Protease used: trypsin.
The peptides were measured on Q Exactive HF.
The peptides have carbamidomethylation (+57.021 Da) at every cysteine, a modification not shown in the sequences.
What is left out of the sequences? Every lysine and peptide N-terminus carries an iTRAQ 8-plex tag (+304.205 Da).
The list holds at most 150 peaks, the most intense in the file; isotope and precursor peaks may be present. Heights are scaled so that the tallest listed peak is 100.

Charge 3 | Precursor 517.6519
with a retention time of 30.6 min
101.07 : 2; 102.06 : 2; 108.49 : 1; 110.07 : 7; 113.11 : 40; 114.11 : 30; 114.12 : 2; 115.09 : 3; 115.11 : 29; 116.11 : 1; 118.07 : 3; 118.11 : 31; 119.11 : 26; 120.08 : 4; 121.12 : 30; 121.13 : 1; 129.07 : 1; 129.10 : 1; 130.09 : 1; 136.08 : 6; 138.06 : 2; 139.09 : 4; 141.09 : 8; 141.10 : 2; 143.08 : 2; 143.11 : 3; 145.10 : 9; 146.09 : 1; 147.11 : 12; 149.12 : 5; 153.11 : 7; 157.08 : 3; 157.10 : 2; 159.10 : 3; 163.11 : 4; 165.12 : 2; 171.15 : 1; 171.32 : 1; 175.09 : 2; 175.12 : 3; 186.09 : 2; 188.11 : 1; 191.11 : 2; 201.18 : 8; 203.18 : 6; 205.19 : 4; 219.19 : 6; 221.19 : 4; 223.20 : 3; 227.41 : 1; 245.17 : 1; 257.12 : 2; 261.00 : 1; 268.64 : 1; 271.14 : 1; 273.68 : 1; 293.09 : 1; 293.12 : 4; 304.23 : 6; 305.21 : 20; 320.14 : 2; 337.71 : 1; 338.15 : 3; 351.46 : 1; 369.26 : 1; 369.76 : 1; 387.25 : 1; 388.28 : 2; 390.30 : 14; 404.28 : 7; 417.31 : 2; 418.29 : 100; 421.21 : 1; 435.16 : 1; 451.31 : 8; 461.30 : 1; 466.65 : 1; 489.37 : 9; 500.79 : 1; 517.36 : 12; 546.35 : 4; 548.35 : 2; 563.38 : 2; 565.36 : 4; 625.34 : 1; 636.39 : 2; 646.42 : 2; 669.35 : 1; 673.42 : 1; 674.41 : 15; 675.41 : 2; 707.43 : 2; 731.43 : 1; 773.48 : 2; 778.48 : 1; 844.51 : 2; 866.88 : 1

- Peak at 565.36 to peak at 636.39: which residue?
  They sit 71.03 apart, and that matches alanine (A) (residue mass 71.04).

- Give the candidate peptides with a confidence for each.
  IAGQVAAANK, 0.99

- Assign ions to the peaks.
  [(451.31, "y1"), (565.36, "y2"), (636.39, "y3"), (707.43, "y4"), (418.29, "b1"), (546.35, "b3"), (674.41, "b4"), (773.48, "b5"), (844.51, "b6"), (390.30, "a1"), (115.09, "int(AA-CO)"), (129.07, "int(AG)"), (143.08, "int(AA)"), (186.09, "int(GQ)"), (257.12, "int(AGQ)"), (101.07, "imm Q"), (305.21, "intact tag"), (113.11, "reporter"), (114.11, "reporter"), (114.12, "reporter"), (115.11, "reporter"), (116.11, "reporter"), (118.11, "reporter"), (119.11, "reporter"), (121.12, "reporter")]

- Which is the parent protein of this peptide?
  Small ribosomal subunit protein eS19 (A0A8C2SJV7), residues 183 to 192.

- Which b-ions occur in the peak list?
  b1, b3, b4, b5 and b6.